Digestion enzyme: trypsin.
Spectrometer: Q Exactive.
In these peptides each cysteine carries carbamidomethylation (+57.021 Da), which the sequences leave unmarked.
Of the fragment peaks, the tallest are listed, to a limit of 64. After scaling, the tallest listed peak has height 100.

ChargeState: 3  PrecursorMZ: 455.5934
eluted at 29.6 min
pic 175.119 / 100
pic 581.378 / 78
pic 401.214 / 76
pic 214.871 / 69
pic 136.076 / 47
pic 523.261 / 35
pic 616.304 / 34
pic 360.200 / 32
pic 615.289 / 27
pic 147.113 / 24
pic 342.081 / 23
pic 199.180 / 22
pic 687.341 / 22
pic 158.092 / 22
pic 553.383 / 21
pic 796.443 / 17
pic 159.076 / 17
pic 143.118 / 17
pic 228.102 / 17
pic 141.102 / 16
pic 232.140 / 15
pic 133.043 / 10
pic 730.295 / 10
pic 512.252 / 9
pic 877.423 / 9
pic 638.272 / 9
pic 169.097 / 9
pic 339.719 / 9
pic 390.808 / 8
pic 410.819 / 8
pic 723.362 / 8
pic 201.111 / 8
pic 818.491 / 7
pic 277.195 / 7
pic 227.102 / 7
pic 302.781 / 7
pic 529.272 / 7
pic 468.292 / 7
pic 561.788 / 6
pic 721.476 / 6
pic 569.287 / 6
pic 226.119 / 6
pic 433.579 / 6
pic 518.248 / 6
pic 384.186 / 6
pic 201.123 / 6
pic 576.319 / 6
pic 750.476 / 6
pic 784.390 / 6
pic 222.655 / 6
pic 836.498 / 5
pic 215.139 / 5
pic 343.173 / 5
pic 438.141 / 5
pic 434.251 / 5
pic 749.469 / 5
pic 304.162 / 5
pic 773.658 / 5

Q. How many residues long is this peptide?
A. Number of residues: 12.

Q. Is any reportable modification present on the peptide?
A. No, there is none to report.

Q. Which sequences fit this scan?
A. LTRPLPASQPER
Match probability: 0.99

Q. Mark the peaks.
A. 175.119 -> y(1); 581.378 -> b(5); 401.214 -> y(3); 616.304 -> y(5); 687.341 -> y(6); 158.092 -> y(1)-NH3; 553.383 -> a(5); 159.076 -> int(AS); 141.102 -> int(PA-CO); 512.252 -> y(4)-NH3; 169.097 -> int(PA); 339.719 -> b(6) 2+; 201.111 -> y(3) 2+; 818.491 -> b(8)-H2O; 227.102 -> int(PE); 529.272 -> y(4); 468.292 -> b(4); 721.476 -> a(7); 226.119 -> int(QP); 384.186 -> y(3)-NH3; 784.390 -> y(7); 836.498 -> b(8); 215.139 -> b(2); 749.469 -> b(7); 304.162 -> y(2)

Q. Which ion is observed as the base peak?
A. That peak, m/z 175.119, is y(1): the last residue (R), charge 1+.

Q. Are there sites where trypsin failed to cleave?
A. The peptide contains none.

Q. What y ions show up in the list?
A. y1, y2, y3, y4, y5, y6 and y7.